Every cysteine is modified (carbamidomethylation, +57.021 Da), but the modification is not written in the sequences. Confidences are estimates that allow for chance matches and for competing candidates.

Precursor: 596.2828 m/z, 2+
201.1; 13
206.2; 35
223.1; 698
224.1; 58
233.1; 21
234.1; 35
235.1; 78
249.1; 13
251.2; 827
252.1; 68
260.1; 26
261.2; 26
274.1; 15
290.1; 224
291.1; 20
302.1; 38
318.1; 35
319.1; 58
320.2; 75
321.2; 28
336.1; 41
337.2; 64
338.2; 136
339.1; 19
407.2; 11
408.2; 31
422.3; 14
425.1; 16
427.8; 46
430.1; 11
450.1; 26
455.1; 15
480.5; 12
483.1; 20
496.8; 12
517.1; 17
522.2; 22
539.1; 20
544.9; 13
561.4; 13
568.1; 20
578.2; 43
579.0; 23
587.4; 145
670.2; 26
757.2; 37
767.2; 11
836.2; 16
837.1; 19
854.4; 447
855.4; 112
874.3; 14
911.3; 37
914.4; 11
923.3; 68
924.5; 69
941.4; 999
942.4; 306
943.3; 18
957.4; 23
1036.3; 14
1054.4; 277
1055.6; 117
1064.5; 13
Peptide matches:
#1 HLSPSMNSYR: 0.99
PTMs: none; Chemical formula: C50H78N16O16S; Explained intensity: 74%; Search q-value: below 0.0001; Source protein: Rqc2 homolog RqcH (rqcH, O34693); Neutral mass: 1190.551 Da; Order not shown by the fragments: M6-R10
Assignments:
a2: 223.1
b2-18: 233.1
b2-17: 234.1
b2: 251.2
y2 or b3: 338.2
y3-17: 408.2
p-18^2: 587.4
y5: 670.2
y6: 757.2
y7: 854.4
y7 isotope: 855.4
y8-18: 923.3
y8: 941.4
y8 isotope: 942.4
y9: 1054.4
y9 isotope: 1055.6

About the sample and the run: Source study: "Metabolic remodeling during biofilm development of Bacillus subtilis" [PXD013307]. The sample analysed here came from Bacillus subtilis subsp. subtilis NCIB 3610 = ATCC 6051 = DSM 10. Digestion was done with trypsin. These are HCD spectra. Fragment tolerance: 0.5 m/z.